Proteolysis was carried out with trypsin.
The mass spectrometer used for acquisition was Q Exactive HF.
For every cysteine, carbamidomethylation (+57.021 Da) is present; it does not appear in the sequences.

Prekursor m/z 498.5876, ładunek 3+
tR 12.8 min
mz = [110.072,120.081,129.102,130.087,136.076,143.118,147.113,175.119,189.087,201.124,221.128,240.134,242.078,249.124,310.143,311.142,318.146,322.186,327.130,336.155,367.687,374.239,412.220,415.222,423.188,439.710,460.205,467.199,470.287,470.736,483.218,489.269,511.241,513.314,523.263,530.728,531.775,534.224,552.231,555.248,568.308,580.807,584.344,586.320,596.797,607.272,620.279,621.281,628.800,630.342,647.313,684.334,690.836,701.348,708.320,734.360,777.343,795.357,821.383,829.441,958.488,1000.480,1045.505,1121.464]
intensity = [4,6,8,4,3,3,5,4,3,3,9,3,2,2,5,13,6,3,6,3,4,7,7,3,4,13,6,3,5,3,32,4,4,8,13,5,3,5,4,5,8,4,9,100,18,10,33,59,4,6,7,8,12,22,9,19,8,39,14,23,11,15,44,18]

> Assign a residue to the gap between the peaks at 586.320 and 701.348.
Gap of 115.028 observed, consistent with residue mass 115.027 for aspartate (D).

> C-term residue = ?
K, that is, lysine.

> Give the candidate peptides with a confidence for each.
* ISTFSEKDPN[Deamidated]NIK - 95%

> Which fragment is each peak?
120.081 = F immonium | 129.102 = y1-H2O | 130.087 = y1-NH3 | 147.113 = y1 | 201.124 = b2 | 318.146 = internal-STF-H2O | 327.130 = internal-PN[Deamidated]N | 336.155 = internal-STF | 374.239 = y3 | 415.222 = y7++ | 423.188 = internal-STFS | 460.205 = internal-SEKD | 470.736 = y8-H2O++ | 489.269 = y4 | 523.263 = y9++ | 586.320 = y5 | 596.797 = y10++ | 647.313 = y11++ | 690.836 = y12++ | 701.348 = y6 | 829.441 = y7 | 958.488 = y8 | 1045.505 = y9

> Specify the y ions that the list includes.
y1, y3, y4, y5, y6, y7, y8, y9, y10, y11 and y12.

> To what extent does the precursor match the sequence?
The m/z should be 498.5876 in theory, so the error is 0.0 ppm.

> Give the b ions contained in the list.
b2.